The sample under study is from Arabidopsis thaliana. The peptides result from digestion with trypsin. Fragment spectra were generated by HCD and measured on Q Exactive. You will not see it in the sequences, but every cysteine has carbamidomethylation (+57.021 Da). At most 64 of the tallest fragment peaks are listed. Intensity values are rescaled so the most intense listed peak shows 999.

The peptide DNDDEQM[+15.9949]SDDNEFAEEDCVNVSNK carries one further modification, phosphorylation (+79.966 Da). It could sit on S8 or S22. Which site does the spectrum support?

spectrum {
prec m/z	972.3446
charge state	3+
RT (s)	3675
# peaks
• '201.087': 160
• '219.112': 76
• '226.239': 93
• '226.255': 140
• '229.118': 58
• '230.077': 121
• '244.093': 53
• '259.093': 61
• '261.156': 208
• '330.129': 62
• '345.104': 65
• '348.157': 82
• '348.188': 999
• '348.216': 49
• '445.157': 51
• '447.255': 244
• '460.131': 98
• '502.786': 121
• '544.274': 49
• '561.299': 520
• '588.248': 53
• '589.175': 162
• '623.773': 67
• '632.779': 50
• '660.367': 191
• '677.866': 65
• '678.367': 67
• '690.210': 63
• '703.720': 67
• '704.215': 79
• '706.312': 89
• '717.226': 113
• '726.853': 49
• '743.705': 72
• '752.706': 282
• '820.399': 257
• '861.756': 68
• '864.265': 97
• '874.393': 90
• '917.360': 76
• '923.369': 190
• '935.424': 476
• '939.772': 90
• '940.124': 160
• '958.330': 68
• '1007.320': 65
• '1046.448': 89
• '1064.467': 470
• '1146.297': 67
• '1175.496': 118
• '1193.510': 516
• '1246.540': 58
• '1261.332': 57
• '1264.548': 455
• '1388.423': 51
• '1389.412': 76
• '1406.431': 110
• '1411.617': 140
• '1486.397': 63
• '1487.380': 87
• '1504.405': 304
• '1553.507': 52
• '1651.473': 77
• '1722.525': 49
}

The peptide is DNDDEQM[+15.9949]S[+79.9663]DDNEFAEEDCVNVSNK, with the modification on S8. y3+ at 348.188, y5+ at 561.299 and y10+ at 1193.510: consistent with S8, not with S22.

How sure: 0.99
Peak identities:
internal-AE 201.087
internal-FA 219.112
b2+ 230.077
internal-NE 244.093
internal-EE 259.093
y2+ 261.156
internal-AEE 330.129
b3+ 345.104
internal-EFA 348.157
y3+ 348.188
internal-AEED 445.157
y4+ 447.255
b4+ 460.131
y5-NH3+ 544.274
y5+ 561.299
y10-H2O++ 588.248
b5+ 589.175
y11-H2O++ 623.773
y11++ 632.779
y6+ 660.367
y12++ 706.312
b6+ 717.226
y7+ 820.399
b7+ 864.265
y8+ 935.424
y9-H2O+ 1046.448
y9+ 1064.467
b9+ 1146.297
y10-H2O+ 1175.496
y10+ 1193.510
y11-H2O+ 1246.540
y11+ 1264.548
b12-H3PO4+ 1406.431
y12+ 1411.617
b12-H2O+ 1486.397
b12-NH3+ 1487.380
b12+ 1504.405
b13-H3PO4+ 1553.507
b13+ 1651.473
b14+ 1722.525